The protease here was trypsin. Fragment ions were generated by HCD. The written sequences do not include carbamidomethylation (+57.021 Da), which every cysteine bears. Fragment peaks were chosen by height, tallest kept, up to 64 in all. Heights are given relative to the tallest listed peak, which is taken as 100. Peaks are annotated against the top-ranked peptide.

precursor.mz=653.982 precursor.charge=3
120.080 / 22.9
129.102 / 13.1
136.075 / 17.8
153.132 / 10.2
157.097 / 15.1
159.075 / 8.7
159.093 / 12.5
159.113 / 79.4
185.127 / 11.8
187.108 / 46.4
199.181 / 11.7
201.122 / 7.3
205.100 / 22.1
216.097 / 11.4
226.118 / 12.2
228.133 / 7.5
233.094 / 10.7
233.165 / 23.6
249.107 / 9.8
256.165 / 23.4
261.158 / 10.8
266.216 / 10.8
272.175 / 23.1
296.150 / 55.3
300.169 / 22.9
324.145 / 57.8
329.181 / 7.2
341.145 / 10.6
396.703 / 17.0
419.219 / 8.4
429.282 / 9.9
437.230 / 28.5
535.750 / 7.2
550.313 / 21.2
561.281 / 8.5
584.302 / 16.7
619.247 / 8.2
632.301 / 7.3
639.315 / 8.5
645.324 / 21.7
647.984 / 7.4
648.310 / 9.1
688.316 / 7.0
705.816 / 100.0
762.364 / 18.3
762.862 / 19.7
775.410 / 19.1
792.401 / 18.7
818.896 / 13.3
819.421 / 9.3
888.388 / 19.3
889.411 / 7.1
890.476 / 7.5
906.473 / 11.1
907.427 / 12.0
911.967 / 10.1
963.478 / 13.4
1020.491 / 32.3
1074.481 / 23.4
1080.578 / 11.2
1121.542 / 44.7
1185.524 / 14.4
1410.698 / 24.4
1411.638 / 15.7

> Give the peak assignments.
y12++ 705.816 | b2 324.145 | a2 296.150 | b3 437.230 | y2 256.165 | WI-CO internal 272.175 | WI internal 300.169 | b4 550.313 | y13++ isotope 762.862 | y7 792.401 | y13++ 762.364 | Imm-Y 136.075 | y7++ 396.703 | y5 584.302 | y10 1185.524 | y14++ 818.896 | Imm-W 159.093 | PQ internal 226.118 | y8 907.427 | y1 185.127 | PQD internal 341.145 | p-NH3+++ 648.310 | b3-H2O 419.219 | p-H2O+++ 647.984 | y9++ 535.750 | y8-H2O 889.411

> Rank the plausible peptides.
HWILPQDYDHAQAEAR[Label:13C(6)15N(4)]
Match probability: 99%
Alternatives: none close